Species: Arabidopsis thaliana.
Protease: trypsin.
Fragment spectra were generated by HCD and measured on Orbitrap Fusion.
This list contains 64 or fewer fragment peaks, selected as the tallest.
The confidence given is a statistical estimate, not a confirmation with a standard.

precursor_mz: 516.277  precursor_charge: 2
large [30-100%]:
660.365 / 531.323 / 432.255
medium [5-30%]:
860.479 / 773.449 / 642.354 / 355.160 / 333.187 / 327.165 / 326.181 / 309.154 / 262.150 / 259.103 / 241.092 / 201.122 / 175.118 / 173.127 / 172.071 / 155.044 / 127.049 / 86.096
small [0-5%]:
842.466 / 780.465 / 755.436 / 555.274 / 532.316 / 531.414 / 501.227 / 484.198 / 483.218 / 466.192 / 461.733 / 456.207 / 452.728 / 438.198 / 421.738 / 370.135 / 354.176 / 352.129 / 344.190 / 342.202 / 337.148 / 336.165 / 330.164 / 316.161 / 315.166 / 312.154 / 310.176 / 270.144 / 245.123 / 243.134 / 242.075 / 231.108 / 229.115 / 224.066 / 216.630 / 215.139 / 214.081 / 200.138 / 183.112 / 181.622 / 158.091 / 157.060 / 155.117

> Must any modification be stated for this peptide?
None to report.

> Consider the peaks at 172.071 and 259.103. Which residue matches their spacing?
For a gap of 87.032, the match is serine (S), with residue mass 87.032.

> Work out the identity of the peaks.
y1 +R (175.118), y2 +S (262.150), y3 +A (333.187), y4 +V (432.255), y5 +V (531.323), y6 +E (660.365), y7 +L (773.449), y8 +S (860.479), b2 +GN (172.071), b3 +S (259.103), b5 +LE (501.227), y1-NH3 (158.091), y2-NH3 (245.123), y3-NH3 (316.161), y6-H2O (642.354), y7-H2O (755.436), y8-H2O (842.466), y8-H2O^2+ (421.738), b2-NH3 (155.044), b3-H2O (241.092), b3-NH3 (242.075), b4-H2O (354.176), b4-NH3 (355.160), b5-H2O (483.218), b5-NH3 (484.198), a3 (231.108), int SL-CO (173.127), int SL-H2O (183.112), int SL (201.122), int LE-CO (215.139), int EV (229.115), int LE (243.134), int SLE-H2O (312.154), int NSL (315.166), int SLE (330.164), int LEV (342.202), imm L/I (86.096)

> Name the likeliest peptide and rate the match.
GNSLEVVASR
Confidence: confident
Other possibilities: none close

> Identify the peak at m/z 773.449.
m/z 773.449, ion y7, the last 7 residues (LEVVASR), charge 1+.

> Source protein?
Protein DJ-1 homolog B (DJ1B, Q9MAH3), residues 293 to 302; it is shared, with other genes numbering 5.